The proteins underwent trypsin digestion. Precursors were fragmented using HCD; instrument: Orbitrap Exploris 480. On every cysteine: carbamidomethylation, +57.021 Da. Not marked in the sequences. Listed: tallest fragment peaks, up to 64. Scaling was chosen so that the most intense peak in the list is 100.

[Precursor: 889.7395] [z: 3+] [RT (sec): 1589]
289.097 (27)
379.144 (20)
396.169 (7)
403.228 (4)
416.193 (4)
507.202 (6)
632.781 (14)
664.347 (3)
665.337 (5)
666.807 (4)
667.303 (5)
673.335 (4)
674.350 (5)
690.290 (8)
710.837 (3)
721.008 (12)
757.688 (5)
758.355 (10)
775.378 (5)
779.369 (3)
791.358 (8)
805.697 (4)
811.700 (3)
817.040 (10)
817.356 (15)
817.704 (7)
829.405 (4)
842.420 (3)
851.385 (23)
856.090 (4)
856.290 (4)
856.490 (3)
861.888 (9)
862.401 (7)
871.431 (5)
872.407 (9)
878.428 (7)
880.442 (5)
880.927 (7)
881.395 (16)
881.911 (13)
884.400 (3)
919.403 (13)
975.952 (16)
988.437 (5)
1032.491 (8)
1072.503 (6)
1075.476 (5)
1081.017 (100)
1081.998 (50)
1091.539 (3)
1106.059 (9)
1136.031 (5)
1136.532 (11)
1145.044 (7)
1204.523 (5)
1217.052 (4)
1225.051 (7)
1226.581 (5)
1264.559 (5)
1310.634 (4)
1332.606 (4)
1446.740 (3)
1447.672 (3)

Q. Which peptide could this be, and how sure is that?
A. AFCQPIIDQFDKESHPFNCSAR, secure, 99%

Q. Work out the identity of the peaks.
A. int CQ at 289.097 | b3 at 379.144 | b4 at 507.202 | y11^2 at 666.807 | y11^2 iso1 at 667.303 | y20^3 at 817.040 | y7 at 851.385 | y14^2 at 861.888 | y15^2 at 919.403 | y16^2 at 975.952 | y8 at 988.437 | y17^2 at 1032.491 | y18-NH3^2 at 1072.503 | y9 at 1075.476 | y18^2 at 1081.017 | y19-H2O^2 at 1136.031 | y19-NH3^2 at 1136.532 | y19^2 at 1145.044 | y10 at 1204.523 | y20^2 at 1225.051 | y11 at 1332.606